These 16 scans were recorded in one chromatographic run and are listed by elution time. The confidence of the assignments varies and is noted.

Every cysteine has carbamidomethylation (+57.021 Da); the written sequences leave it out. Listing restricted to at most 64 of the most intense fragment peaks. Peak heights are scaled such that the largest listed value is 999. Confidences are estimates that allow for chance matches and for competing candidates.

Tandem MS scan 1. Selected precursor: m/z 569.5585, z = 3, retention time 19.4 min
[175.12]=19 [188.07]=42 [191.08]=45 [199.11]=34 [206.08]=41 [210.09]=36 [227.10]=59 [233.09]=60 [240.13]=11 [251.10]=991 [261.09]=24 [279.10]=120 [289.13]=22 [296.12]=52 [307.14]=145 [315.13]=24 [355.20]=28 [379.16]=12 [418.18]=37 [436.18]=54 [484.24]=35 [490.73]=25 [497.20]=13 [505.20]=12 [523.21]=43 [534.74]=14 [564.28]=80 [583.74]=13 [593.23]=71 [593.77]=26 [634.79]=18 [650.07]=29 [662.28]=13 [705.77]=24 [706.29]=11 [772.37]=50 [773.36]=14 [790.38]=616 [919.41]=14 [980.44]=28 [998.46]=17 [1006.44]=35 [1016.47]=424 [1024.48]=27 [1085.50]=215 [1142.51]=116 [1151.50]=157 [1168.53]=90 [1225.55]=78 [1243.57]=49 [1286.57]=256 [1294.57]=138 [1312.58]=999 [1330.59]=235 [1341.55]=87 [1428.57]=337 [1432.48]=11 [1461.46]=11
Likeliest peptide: DYSGTS[Phospho]PEPEKECK
Assignment confidence: 95%
Residues whose order the peaks leave open: D1-Y2, G4-S6, P9-E10, C13-K14
Fragment matches: 251.10: a2, 790.38: y6, 1016.47: y8, 1428.57: y12, 1330.59: y12-H3PO4, 1085.50: y9-H3PO4, 307.14: y2, 279.10: b2, 1341.55: y11, 564.28: y4, 227.10: internal PE, 436.18: y3, 772.37: y6-H2O, 1243.57: y11-H3PO4, 418.18: y3-H2O, 484.24: internal EPEK, 199.11: internal PE-CO, 355.20: internal PEK, 593.77: y10-H3PO4++, 261.09: b2-H2O, 705.77: y12-H2O++, 289.13: y2-H2O, 998.46: y8-H2O, 919.41: y7

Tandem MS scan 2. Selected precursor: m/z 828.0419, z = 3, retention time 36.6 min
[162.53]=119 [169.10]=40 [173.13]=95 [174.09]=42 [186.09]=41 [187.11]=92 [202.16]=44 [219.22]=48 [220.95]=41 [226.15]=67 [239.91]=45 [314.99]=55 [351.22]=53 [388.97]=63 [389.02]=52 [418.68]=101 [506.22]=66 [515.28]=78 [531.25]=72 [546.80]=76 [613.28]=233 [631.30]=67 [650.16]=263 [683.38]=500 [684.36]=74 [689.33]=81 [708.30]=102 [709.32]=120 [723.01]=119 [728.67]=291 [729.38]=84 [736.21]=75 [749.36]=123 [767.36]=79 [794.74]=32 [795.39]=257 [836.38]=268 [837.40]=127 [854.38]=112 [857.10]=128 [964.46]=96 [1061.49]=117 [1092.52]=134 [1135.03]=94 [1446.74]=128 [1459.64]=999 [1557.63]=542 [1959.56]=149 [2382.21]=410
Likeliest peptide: SIPKEEEPSGSLS[Phospho]PQSNTANSSR
Assignment confidence: 60%
Not ruled out: SIPKEEEPSGS[Phospho]LSPQSNTANSSR (prob. 15%); SIPKEEEPS[Phospho]GSLSPQSNTANSSR (prob. 10%)
From protein: Eukaryotic translation initiation factor 4B (eif4bb, A0A6P6P322)
Fragment matches under the best match: 836.38: y8, 795.39: parent-H3PO4+++, 1092.52: y21-H3PO4++, 749.36: y7, 1061.49: y10, 964.46: y9, 173.13: a2, 684.36: b6, 531.25: y10++

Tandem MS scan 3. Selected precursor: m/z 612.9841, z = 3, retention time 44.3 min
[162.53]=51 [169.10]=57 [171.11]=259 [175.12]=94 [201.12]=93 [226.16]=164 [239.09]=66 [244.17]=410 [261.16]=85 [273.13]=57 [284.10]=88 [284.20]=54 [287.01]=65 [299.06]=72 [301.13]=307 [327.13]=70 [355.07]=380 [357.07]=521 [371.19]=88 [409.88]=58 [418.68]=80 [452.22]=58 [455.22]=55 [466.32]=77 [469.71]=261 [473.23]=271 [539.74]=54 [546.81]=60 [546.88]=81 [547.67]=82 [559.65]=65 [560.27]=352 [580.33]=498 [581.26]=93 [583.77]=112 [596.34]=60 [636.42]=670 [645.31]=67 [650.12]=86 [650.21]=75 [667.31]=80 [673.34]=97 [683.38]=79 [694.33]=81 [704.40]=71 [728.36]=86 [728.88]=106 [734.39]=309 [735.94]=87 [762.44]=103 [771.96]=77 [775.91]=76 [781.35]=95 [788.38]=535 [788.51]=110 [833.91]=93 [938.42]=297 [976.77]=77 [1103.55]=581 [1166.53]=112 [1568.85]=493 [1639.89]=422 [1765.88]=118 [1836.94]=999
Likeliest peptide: VAIIRT[Phospho]PPKSPATT[Phospho]PK
Assignment confidence: 75%
Not ruled out: VAIIRT[Phospho]PPKS[Phospho]PATTPK (prob. 10%); VAIIRT[Phospho]PPKSPAT[Phospho]TPK (prob. 10%)
Fragment matches under the best match: 1836.94: parent, 636.42: b6-H3PO4, 1103.55: y10, 788.38: b14-H2O++, 580.33: parent-H3PO4+++, 1568.85: y14-H3PO4, 1639.89: y15-H3PO4, 244.17: y2, 734.39: b6, 171.11: b2, 226.16: y2-H2O, 781.35: y7, 833.91: y14++, 694.33: y6, 683.38: y7-H3PO4, 596.34: y6-H3PO4, 169.10: internal PA, 455.22: y8++, 284.20: b3
Probably mixed in: AHKDELEDIDISPDNK (3+, m/z 613.63): 261.16: y2, 452.22: b4, 473.23: y4, 560.27: y5, 581.26: b5, 938.42: b8, 1166.53: b10

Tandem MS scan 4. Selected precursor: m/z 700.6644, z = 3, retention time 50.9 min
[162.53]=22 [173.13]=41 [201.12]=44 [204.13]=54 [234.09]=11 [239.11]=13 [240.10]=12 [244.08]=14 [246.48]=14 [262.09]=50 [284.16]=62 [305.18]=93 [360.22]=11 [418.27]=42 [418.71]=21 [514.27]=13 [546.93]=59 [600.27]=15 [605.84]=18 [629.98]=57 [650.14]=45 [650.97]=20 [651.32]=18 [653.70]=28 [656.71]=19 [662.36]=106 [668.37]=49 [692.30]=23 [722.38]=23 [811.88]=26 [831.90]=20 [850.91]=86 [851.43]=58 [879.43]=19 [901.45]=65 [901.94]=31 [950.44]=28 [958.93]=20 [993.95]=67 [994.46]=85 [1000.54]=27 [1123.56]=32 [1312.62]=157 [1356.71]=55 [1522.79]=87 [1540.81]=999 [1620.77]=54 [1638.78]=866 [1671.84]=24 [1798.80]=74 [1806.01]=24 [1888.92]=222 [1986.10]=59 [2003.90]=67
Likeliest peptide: ISTCPSSVNNRGS[Phospho]LEITGK
Assignment confidence: 55%
Not ruled out: ISTCPSS[Phospho]VNNRGSLEITGK (prob. 35%); ISTCPS[Phospho]SVNNRGSLEITGK (prob. 10%)
Fragment matches under the best match: 1540.81: y15-H3PO4, 1638.78: y15, 1888.92: y18-H3PO4, 305.18: y3, 850.91: y16-H3PO4++, 1798.80: y16, 993.95: y18++, 901.45: y17-H3PO4++, 284.16: b3-H2O, 1356.71: y13-H3PO4, 1620.77: y15-H2O, 204.13: y2, 262.09: internal TC, 201.12: b2, 418.27: y4, 173.13: a2, 950.44: y17++, 722.38: y14-H3PO4++, 600.27: b11-NH3++, 244.08: internal TC-H2O, 234.09: internal TC-CO

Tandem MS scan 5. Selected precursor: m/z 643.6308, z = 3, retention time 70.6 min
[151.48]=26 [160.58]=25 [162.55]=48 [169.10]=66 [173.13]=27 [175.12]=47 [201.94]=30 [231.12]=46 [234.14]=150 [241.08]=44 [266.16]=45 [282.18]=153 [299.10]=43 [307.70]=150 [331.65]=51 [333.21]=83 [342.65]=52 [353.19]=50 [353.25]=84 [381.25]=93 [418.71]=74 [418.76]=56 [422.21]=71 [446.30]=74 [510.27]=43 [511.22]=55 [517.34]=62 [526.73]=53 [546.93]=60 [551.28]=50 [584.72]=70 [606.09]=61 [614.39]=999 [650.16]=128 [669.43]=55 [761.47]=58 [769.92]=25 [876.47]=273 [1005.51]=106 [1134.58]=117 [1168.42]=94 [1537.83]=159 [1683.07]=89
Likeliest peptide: KHSS[Phospho]FQEEDFPALVSK
Assignment confidence: 90%
Not ruled out: KHS[Phospho]SFQEEDFPALVSK (prob. 10%)
Residues whose order the peaks leave open: K1-H2, S4-Q6, S15-K16
Fragment matches under the best match: 614.39: y6, 876.47: y8, 282.18: internal PAL, 234.14: y2, 307.70: y6++, 1134.58: y10, 1005.51: y9, 1168.42: b9, 381.25: internal PALV, 333.21: y3, 446.30: y4, 422.21: b4-H3PO4, 584.72: b9++, 169.10: internal PA, 517.34: y5, 761.47: y7, 353.19: b3, 266.16: b2

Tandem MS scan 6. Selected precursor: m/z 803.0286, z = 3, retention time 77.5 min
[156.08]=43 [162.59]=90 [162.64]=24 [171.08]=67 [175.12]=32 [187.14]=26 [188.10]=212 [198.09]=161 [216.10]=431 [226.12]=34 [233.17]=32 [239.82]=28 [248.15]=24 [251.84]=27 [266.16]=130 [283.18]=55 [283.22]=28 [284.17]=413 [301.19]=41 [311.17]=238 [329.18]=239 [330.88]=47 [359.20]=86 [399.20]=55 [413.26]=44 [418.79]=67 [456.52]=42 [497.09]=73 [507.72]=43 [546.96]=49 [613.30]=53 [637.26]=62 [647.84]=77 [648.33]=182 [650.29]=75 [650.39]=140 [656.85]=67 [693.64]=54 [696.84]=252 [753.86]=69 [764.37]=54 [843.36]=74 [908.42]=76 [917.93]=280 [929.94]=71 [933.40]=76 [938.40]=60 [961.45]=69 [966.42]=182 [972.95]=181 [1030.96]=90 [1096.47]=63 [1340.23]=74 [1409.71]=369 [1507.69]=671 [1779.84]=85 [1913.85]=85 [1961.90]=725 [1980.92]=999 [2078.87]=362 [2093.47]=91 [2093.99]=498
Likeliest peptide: NTLFGTFHVAHSSS[Phospho]LDDVDHK
Assignment confidence: 35%
Not ruled out: NTLFGTFHVAHSS[Phospho]SLDDVDHK (prob. 30%); NTLFGTFHVAHS[Phospho]SSLDDVDHK (prob. 25%)
Fragment matches under the best match: 1980.92: y18-H3PO4, 2093.99: y19-H3PO4, 216.10: b2, 284.17: y2, 2078.87: y18, 329.18: b3, 311.17: b3-H2O, 188.10: a2, 966.42: y17++, 198.09: b2-H2O, 266.16: y2-H2O, 1030.96: y18-H2O++, 1913.85: y17-H2O, 399.20: y3, 693.64: y18+++, 764.37: b7-NH3, 613.30: y5, 301.19: a3

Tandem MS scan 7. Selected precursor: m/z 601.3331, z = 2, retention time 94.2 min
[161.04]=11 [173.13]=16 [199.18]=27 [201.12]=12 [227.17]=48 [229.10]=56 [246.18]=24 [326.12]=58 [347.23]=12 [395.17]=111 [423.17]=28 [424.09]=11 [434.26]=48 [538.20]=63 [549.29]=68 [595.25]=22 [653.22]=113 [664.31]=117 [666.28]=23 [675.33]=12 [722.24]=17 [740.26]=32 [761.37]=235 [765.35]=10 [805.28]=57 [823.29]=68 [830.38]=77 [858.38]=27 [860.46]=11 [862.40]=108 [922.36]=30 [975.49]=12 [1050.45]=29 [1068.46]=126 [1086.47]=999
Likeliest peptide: ILLPVAPSS[Phospho]PK
Assignment confidence: 60%
Not ruled out: ILLPVAPS[Phospho]SPK (prob. 30%)
From protein: Ankyrin repeat domain-containing protein 34A (ankrd34a, A0A6P6R162)
Fragment matches under the best match: 862.40: y8, 227.17: b2, 199.18: a2, 666.28: y6, 595.25: y5, 975.49: y9, 765.35: y7

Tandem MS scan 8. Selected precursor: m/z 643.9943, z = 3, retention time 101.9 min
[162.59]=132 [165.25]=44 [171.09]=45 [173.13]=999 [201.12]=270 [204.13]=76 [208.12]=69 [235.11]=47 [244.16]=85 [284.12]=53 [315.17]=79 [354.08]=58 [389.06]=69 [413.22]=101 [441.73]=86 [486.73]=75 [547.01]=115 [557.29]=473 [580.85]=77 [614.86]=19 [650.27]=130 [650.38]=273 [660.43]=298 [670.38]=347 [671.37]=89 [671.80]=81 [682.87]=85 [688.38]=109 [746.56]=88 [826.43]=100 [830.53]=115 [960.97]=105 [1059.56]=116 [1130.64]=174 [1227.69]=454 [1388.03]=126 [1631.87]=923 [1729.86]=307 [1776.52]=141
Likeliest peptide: SIS[Phospho]PTHPGNEGLSLSLIK
Assignment confidence: 85%
Residues whose order the peaks leave open: S1-I2, S3-T5, G8-E10, G11-L12, S13-K18
Fragment matches: 173.13: a2, 1631.87: y16-H3PO4, 1227.69: y12, 1729.86: y16, 660.43: y6, 201.12: b2, 1130.64: y11, 830.53: y8, 682.87: y13++

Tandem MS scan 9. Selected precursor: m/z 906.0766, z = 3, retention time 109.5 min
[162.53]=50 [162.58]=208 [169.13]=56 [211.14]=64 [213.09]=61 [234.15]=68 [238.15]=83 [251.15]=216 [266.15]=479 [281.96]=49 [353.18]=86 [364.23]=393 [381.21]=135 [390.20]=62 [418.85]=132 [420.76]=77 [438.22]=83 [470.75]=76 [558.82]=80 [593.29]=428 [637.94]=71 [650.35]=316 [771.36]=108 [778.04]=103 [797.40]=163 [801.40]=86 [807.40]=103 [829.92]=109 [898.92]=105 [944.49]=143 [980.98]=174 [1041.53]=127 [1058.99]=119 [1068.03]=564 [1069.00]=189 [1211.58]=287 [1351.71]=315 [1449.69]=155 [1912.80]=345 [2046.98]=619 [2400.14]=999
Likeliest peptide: MSS[Phospho]PVSSGGSTPSVHFFHTLPDFSK
Assignment confidence: 65%
Not ruled out: MS[Phospho]SPVSSGGSTPSVHFFHTLPDFSK (prob. 25%)
From protein: Tensin-1-like isoform X1 (LOC113108284, A0A6P6Q494)
Fragment matches under the best match: 593.29: y5, 980.98: y18++, 944.49: y8, 381.21: y3, 829.92: y14++, 234.15: y2

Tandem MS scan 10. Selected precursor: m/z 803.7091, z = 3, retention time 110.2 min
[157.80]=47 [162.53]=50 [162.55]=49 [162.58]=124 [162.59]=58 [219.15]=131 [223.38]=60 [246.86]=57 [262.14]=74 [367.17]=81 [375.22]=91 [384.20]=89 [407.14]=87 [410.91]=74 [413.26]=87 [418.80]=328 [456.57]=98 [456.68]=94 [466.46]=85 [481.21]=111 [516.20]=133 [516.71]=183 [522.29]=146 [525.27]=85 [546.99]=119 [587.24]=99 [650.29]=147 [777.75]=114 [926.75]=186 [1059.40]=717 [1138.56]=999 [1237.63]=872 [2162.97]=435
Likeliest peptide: FVHS[Phospho]ENQHLVSTEALDFLDK
Assignment confidence: 90%
Residues whose order the peaks leave open: F1-V2, S4-H8, S11-D16, D19-K20
Fragment matches: 1138.56: y10, 1237.63: y11, 1059.40: b8, 2162.97: y18, 522.29: y4, 219.15: a2, 481.21: b8-H3PO4++, 375.22: y3, 384.20: b3, 262.14: y2

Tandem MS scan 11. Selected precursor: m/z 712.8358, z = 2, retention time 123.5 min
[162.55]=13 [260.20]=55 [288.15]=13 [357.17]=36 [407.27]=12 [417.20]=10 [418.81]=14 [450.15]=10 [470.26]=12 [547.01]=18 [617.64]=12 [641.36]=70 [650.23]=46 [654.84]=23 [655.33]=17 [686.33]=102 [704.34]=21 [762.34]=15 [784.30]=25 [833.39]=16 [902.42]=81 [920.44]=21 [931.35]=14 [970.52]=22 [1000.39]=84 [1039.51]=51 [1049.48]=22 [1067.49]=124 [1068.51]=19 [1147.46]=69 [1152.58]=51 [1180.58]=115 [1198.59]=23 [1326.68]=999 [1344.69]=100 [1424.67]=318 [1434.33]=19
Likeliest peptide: RMS[Phospho]LTDFSFIK
Assignment confidence: 98%
Residues whose order the peaks leave open: R1-M2, L4-D6, F7-S8, I10-K11
Fragment matches: 1424.67: parent, 1067.49: b9-H3PO4, 1180.58: b10-H3PO4, 686.33: b6-H3PO4, 1000.39: b8-H2O, 641.36: y5, 1147.46: b9-H2O, 260.20: y2, 357.17: b3-H3PO4, 784.30: b6, 970.52: y8, 920.44: b8-H3PO4, 833.39: b7-H3PO4, 288.15: b2, 470.26: b4-H3PO4, 407.27: y3, 417.20: b7-H3PO4++

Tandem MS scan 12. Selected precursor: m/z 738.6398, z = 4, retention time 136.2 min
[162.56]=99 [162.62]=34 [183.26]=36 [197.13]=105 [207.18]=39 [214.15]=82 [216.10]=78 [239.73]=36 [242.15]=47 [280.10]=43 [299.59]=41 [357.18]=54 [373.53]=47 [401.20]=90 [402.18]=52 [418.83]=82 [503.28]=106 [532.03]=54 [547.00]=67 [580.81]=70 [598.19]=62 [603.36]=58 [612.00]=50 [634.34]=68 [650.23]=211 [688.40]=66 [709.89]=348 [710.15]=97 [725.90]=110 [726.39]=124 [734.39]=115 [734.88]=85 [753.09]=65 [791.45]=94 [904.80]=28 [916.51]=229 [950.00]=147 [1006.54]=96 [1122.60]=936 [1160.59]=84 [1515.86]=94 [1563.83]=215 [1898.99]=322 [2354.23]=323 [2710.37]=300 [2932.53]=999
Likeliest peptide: QLDQLSRLS[Phospho]PGLLSQIPEEVREHVK
Assignment confidence: 75%
Not ruled out: QLDQLS[Phospho]RLSPGLLSQIPEEVREHVK (prob. 10%)
From protein: SCY1-like protein 2 isoform X1 (LOC113061157, A0A6P6LNB5)
Fragment matches under the best match: 1122.60: y9, 2354.23: y20, 2710.37: y23, 1563.83: y13, 734.39: parent-NH3++++, 725.90: y12++, 214.15: a2, 357.18: b3, 242.15: b2

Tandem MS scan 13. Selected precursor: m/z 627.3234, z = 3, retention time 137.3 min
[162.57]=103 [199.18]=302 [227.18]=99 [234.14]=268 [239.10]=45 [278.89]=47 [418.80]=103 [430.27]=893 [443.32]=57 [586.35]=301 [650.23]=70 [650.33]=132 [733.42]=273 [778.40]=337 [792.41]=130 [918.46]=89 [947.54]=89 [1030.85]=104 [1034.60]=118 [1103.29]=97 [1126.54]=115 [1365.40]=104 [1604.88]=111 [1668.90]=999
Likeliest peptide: ILS[Phospho]DVTHSTIFGVPVSK
Assignment confidence: 65%
Not ruled out: ILSDVT[Phospho]HSTIFGVPVSK (prob. 20%); ILSDVTHS[Phospho]TIFGVPVSK (prob. 10%)
Fragment matches under the best match: 1668.90: y16-H3PO4, 430.27: y4, 778.40: y15-H3PO4++, 199.18: a2, 733.42: y7, 234.14: y2, 227.18: b2

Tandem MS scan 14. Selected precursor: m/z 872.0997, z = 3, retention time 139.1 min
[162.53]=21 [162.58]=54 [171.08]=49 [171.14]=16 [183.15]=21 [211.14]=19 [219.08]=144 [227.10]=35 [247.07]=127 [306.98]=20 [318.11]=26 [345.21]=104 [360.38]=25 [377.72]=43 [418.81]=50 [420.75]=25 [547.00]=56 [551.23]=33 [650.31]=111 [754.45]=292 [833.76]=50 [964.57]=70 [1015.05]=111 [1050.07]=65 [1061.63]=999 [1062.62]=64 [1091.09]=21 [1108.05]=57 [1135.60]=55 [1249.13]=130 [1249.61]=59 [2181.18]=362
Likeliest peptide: DMATS[Phospho]TEELRLPEPPLPAIQPTK
Assignment confidence: 55%
Not ruled out: DMAT[Phospho]STEELRLPEPPLPAIQPTK (prob. 25%); DMATST[Phospho]EELRLPEPPLPAIQPTK (prob. 5%)
From protein: Cordon-bleu protein-like 1b isoform X1 (cobll1b, A0A6P6Q0G9)
Fragment matches under the best match: 1061.63: y10, 754.45: y7, 219.08: a2, 247.07: b2, 1015.05: y18++, 345.21: y3, 964.57: y9, 377.72: y7++, 227.10: internal PE, 318.11: b3, 183.15: internal LP-CO, 211.14: internal LP

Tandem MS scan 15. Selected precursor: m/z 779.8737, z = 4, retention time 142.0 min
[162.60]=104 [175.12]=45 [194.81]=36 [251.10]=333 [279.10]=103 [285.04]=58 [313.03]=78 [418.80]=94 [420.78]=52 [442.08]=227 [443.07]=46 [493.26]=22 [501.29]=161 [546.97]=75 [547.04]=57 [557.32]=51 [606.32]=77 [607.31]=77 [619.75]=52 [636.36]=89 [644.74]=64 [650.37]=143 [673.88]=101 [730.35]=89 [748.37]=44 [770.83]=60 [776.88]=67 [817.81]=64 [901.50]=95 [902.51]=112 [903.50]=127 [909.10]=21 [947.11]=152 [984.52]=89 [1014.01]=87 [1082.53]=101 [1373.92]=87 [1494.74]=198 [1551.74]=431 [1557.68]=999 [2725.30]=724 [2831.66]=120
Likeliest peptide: DYLGDFIEHYAQLGPSNPDIAQDEPRR
Assignment confidence: 90%
Residues whose order the peaks leave open: D1-Y2, G4-E8, Y10-L13, P15-D19, I20-D23, E24-R26
Fragment matches: 2725.30: y24, 1551.74: y14, 251.10: a2, 1494.74: y13, 279.10: b2, 1082.53: y19++, 984.52: y8, 1014.01: y18++, 557.32: y4, 175.12: y1, 909.10: y24+++

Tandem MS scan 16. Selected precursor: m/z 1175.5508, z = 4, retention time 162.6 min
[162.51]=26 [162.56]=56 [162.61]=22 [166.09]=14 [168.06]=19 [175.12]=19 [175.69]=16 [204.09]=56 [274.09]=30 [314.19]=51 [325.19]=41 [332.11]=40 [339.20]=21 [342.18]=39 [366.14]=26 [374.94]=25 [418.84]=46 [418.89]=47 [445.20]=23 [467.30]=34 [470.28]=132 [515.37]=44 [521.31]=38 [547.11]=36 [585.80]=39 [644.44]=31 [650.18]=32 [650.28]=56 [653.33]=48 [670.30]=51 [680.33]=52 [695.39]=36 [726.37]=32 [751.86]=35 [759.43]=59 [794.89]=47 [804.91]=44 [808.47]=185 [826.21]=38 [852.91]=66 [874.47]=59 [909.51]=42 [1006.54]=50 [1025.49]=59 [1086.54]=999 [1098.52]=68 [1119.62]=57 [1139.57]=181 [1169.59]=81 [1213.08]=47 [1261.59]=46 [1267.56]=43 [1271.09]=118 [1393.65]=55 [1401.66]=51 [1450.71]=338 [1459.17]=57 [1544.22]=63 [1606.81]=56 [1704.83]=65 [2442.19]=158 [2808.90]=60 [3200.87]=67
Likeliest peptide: [Gln->pyro-Glu]-QVTPPFKPQITDDYGLDNFDTQFTNEPVQLT[Phospho]PDDEDVIKR
Assignment confidence: 90%
Residues whose order the peaks leave open: Q1-F6, K7-Q9, T11-D13, Y14-D20, T21-Q22, F23-E26, P27-L30, P32-D33, E35-D36, V37-K39
Fragment matches: 1086.54: y9, 1450.71: b13, 2442.19: y21-H3PO4, 470.28: internal PPFK, 1169.59: y10-H3PO4, 1098.52: y18++, 852.91: y14++, 1704.83: y14, 874.47: y7, 759.43: y6, 1119.62: b10, 1606.81: y14-H3PO4, 670.30: internal PQITDD, 1006.54: b9, 653.33: b6, 1213.08: y20++, 1261.59: y21-H2O++, 515.37: y4, 1267.56: y10, 325.19: internal PVQ, 332.11: internal TDD, 342.18: internal PPF, 695.39: internal PPFKPQ, 467.30: internal KPQI, 339.20: internal PQI, 175.12: y1

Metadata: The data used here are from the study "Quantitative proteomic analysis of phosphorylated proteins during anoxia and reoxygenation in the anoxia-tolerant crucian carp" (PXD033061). Source species: Carassius carassius. The protein sample was treated with trypsin for digestion. The instrument used was Q Exactive.